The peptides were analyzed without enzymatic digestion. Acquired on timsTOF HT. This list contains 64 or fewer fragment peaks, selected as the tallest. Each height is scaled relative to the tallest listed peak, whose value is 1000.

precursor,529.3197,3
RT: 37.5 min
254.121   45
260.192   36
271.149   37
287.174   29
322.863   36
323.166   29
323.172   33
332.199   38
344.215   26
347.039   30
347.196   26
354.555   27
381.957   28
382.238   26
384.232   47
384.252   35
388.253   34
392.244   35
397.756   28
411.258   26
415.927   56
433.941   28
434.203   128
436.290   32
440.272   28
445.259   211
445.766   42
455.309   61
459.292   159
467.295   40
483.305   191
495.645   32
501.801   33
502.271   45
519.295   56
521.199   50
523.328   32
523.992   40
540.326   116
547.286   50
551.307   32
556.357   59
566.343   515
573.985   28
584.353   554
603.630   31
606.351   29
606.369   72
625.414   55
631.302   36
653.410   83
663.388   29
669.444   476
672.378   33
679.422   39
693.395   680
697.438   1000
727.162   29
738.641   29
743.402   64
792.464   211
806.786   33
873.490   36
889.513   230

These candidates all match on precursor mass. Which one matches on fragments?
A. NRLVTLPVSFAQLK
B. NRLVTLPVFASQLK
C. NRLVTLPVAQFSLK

A - NRLVTLPVSFAQLK. Tally of matched b and y ions: 15 for A, 13 for B and 12 for C.

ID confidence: 0.99
Matched peaks: b2-NH3 (254.121); y2 (260.192); b2 (271.149); y6++ (347.196); b3 (384.232); y3 (388.253); internal-VTLP (411.258); internal-SFAQ (434.203); y8++ (445.259); a4 (455.309); y4 (459.292); b4 (483.305); y9++ (501.801); a5 (556.357); b5-H2O (566.343); b5 (584.353); y5 (606.369); a6 (669.444); b6-H2O (679.422); y6 (693.395); b6 (697.438); y7 (792.464); y8 (889.513)